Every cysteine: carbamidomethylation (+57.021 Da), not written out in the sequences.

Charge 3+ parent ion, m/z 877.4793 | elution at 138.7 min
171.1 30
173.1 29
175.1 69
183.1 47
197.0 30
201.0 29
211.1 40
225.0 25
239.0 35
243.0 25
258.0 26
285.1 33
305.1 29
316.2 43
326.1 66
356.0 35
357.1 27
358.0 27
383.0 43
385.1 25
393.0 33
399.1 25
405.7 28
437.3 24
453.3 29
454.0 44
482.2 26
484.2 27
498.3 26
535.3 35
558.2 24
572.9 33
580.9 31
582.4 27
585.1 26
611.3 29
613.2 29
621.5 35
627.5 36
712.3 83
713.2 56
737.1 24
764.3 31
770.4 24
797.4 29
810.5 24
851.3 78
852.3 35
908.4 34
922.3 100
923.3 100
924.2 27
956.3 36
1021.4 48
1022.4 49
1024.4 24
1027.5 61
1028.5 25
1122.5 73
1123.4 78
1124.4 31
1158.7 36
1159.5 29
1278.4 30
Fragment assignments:
mz,ion
175.1,y(1)
393.0,y(3)
764.3,y(6)
851.3,y(7)
922.3,y(8)
1021.4,y(9)
1122.5,y(10)
611.3,y(11)^2
1278.4,y(12)
258.0,b(2)
484.2,b(4)
243.0,b(4)^2
613.2,b(5)
712.3,b(6)
405.7,b(7)^2
956.3,b(8)
1027.5,b(9)
305.1,y(2)-17
852.3,y(7) isotope
1028.5,b(9) isotope
Proposed sequence: KEIIEVPFAPLDGVTVASE[Methyl]VEAFR - medium; KEIIEVPFAPLDGVTVASEVE[Methyl]AFR - very low
Localization is not certain.

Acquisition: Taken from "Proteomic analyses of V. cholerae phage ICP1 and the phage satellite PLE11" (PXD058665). Species in the dataset: Vibrio cholerae O1 biovar El Tor str. N16961 and Vibrio phage ICP1_2006_E. Experimental condition: strain: ICP1_2006_Dha_E deltaCRISPR deltacas2-3; material: purified ICP1 virions; genotype: PLE-negative host; treatment: infection with ICP1_2006_Dha_E deltaCRISPR deltacas2-3 at MOI 2.5. Enzyme: trypsin. The measurements used Orbitrap Fusion Lumos as the mass spectrometer and HCD for fragmentation. Low-resolution MS/MS; allow 0.5 m/z on fragment masses.